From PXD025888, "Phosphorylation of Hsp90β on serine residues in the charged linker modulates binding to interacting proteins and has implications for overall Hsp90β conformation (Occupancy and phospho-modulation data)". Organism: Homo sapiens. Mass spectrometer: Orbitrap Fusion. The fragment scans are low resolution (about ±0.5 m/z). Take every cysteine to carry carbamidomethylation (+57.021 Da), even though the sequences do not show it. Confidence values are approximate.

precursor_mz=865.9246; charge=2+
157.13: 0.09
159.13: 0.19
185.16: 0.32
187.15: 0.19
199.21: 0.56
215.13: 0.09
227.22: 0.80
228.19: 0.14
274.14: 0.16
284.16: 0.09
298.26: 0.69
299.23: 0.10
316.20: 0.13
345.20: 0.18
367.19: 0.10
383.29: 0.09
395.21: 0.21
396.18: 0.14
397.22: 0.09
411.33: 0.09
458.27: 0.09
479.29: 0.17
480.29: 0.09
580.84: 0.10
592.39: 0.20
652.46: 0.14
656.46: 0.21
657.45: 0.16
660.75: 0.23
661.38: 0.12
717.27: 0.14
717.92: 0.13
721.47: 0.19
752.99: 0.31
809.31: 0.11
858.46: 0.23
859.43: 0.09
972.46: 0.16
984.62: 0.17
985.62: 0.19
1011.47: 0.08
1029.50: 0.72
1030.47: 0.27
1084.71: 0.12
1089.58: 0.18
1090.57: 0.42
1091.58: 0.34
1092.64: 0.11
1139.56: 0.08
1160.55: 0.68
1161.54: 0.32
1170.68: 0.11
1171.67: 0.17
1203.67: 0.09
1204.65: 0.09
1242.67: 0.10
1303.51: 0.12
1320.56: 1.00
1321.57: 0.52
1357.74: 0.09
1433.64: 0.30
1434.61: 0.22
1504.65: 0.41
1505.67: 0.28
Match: ILALCMGNHELYMR(+10) (99%)
Formula: C68[13C]6H121N17[15N]4O20S3
Error: +0.3 ppm
Matched intensity: 66%
Labelled peaks: y_1 (185.16), a_2 (199.21), b_2 (227.22), b_3 (298.26), y_2 (316.20), a_4 (383.29), b_4 (411.33), y_3 (479.29), y_9(2+) (580.84), y_4 (592.39), y_10(2+) (660.75), y_11(2+) (717.27), y_5 (721.47), y_12(2+) (752.99), y_13(2+) (809.31), y_6 (858.46), y_6 isotope (859.43), y_7 (972.46), y_8-H2O (1011.47), y_8 (1029.50), y_8 isotope (1030.47), b_10 (1139.56), y_9 (1160.55), y_9 isotope (1161.54), y_10-NH3 (1303.51), y_10 (1320.56), y_10 isotope (1321.57), y_11 (1433.64), y_11 isotope (1434.61), y_12 (1504.65), y_12 isotope (1505.67)